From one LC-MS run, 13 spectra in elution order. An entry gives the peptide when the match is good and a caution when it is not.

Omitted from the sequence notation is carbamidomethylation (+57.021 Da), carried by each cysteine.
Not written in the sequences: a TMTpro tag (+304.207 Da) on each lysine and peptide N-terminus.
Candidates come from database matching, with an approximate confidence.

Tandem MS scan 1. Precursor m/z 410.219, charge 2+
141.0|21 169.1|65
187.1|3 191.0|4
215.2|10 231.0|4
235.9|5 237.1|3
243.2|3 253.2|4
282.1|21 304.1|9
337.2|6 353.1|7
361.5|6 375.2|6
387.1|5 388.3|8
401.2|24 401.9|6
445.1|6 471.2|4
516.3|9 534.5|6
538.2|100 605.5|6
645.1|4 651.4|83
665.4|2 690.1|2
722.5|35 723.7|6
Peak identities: no assignments
Interpretation: unidentified

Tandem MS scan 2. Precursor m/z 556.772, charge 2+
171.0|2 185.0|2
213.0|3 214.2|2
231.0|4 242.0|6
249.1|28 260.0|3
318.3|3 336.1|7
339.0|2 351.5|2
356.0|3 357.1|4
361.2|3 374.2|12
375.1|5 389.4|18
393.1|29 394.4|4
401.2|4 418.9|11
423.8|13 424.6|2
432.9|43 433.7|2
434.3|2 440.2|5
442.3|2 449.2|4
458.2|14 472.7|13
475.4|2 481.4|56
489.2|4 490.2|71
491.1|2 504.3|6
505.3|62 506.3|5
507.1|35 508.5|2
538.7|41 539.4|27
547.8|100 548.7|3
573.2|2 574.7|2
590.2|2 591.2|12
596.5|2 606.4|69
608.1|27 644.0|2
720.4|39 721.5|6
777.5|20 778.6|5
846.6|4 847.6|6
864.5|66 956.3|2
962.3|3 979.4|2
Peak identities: no assignments
Interpretation: no peptide assigned

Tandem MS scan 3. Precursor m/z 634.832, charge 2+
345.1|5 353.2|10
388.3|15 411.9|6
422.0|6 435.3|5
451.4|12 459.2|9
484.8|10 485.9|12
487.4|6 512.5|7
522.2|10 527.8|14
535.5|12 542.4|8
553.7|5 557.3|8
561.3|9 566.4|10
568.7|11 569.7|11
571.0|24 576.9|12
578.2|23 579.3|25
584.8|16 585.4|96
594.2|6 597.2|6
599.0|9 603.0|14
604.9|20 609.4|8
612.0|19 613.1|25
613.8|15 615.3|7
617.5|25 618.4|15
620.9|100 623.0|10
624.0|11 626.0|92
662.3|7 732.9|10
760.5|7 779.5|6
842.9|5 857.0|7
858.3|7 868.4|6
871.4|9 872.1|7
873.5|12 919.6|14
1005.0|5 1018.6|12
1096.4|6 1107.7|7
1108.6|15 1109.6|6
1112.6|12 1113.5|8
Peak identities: no assignments
Interpretation: unidentified

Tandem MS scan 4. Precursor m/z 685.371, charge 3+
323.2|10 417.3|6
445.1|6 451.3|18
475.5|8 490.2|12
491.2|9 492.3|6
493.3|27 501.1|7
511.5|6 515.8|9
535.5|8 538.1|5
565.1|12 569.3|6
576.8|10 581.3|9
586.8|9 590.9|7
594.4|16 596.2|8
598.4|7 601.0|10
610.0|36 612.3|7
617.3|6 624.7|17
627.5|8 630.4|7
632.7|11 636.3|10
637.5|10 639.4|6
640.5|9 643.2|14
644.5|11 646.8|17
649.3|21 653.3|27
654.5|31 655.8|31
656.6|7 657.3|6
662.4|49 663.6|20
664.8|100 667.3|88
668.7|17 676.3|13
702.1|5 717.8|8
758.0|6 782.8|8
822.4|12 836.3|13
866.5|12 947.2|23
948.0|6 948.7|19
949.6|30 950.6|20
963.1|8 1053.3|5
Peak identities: no assignments
Interpretation: unassigned

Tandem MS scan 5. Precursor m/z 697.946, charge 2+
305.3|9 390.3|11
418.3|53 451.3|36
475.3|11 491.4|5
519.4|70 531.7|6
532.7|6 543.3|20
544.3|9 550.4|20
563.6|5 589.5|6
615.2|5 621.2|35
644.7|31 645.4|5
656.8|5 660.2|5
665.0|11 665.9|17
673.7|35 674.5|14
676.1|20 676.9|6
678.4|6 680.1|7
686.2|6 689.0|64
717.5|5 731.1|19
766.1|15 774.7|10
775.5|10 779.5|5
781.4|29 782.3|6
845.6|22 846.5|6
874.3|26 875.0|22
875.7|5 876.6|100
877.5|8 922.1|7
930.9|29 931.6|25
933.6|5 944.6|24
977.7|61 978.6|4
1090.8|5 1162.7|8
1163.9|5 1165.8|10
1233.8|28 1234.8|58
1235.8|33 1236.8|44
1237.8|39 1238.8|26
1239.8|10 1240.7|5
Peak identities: y1 at 451.3; y2 at 550.4; y3 at 678.4; y4 at 779.5; y5 at 876.6; y6 at 977.7; b1 at 418.3; b2 at 519.4; b4 at 717.5; b5 at 845.6; b6 at 944.6; a1 at 390.3; a2 at 491.4; prec-H2O(2+) at 689.0; b5 isotope at 846.5; y5 isotope at 877.5; y6 isotope at 978.6
Interpretation: LTPTQVK
Estimated probability: 90%

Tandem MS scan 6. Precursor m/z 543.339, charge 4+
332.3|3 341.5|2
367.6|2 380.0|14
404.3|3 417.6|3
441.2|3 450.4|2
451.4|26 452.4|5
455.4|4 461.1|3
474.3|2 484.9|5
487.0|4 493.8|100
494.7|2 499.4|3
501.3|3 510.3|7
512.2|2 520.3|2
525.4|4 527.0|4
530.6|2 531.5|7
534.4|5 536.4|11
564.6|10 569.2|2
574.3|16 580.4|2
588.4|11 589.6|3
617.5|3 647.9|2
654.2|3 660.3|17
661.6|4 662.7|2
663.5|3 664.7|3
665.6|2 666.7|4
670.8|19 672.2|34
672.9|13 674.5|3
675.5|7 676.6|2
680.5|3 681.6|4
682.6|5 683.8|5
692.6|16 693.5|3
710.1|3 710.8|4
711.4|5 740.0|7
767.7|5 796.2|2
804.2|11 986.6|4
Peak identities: y1 at 451.4; y2 at 564.6; y3 at 692.6; b7(3+) at 493.8; b8(2+) at 804.2; b8(3+) at 536.4; b9(3+) at 574.3; y1 isotope at 452.4; y3 isotope at 693.5
Interpretation: RKEDLLDQLK
Estimated probability: 90%

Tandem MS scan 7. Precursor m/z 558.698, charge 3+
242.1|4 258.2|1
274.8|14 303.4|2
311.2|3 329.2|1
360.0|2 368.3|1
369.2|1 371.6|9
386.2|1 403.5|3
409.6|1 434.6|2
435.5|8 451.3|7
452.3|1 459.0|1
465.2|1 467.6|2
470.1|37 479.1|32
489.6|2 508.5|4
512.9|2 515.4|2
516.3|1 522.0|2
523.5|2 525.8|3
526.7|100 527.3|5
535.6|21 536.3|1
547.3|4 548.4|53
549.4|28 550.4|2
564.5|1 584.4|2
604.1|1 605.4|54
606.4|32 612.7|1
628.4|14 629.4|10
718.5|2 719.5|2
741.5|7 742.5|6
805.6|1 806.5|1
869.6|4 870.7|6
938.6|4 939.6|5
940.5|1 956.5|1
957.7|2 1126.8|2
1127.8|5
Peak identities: no assignments
Interpretation: none found

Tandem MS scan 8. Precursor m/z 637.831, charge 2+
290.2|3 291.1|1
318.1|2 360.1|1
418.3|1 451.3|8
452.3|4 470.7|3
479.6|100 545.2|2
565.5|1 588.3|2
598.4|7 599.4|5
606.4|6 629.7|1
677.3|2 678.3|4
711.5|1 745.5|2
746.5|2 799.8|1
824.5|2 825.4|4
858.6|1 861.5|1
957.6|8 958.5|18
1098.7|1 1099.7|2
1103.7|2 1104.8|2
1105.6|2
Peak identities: no assignments
Interpretation: not identified

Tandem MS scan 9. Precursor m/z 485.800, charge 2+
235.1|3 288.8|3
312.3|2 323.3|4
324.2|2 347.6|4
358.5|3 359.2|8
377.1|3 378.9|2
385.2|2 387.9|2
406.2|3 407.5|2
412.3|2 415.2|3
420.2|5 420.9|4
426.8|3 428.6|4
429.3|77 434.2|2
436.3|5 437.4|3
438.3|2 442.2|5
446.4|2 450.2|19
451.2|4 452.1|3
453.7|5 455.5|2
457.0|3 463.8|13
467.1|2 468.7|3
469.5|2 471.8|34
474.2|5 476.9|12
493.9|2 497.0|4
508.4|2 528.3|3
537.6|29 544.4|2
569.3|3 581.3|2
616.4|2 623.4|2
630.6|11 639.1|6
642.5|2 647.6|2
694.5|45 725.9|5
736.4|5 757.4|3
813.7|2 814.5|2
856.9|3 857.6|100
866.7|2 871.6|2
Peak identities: no assignments
Interpretation: unassigned

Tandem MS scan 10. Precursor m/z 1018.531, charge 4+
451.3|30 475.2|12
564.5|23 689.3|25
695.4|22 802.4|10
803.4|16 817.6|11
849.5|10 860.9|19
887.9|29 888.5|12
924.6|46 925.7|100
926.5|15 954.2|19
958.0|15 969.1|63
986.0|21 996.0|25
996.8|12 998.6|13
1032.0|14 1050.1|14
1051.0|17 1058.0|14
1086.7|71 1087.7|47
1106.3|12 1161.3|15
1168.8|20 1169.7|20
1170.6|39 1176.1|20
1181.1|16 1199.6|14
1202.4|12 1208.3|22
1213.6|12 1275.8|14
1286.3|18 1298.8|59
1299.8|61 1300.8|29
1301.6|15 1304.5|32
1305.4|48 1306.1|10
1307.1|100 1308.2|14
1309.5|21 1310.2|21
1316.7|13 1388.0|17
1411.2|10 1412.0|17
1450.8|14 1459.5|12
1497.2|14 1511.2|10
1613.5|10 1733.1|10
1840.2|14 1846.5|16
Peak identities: no assignments
Interpretation: not identified

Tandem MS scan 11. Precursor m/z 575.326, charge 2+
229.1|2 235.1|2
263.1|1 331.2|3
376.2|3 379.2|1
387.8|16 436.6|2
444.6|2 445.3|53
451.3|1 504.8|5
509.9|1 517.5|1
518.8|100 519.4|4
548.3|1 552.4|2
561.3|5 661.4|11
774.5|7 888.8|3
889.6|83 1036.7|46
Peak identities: no assignments
Interpretation: no peptide assigned

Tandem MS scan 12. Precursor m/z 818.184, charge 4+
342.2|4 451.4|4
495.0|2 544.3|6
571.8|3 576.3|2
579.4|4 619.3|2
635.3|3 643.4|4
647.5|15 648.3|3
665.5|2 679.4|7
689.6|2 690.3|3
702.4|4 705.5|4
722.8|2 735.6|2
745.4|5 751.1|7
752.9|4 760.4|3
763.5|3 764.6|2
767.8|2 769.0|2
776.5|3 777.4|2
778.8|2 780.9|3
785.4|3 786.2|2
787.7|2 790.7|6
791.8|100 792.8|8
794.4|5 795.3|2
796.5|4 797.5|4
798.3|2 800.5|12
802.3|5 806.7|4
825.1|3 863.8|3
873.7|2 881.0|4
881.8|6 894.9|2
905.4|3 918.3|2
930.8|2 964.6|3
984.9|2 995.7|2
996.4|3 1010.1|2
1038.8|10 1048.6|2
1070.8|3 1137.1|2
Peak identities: no assignments
Interpretation: unassigned

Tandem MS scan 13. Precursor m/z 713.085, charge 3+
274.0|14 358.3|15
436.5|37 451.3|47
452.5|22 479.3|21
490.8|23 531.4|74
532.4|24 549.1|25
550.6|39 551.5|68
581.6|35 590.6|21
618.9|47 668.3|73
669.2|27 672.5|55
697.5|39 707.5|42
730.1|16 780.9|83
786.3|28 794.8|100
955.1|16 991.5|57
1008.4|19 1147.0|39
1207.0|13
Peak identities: no assignments
Interpretation: no peptide assigned

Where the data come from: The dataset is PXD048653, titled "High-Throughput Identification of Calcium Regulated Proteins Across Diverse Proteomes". Sample source (organism): Homo sapiens. Proteome integral solubility alteration (PISA) thermal stability assays were used to find proteins whose thermostability changes with calcium, across human cell lysate, yeast lysate and mouse mitochondria. In these runs, HEK293T lysates treated with EGTA, calcium, magnesium or calcium plus magnesium were heated over a 42-62 °C gradient, and the soluble fractions were TMTpro-multiplexed and fractionated. Proteins were proteolysed with trypsin. Instrument: Orbitrap Eclipse (fragmentation by CID). Fragment m/z values are accurate only to about 0.5.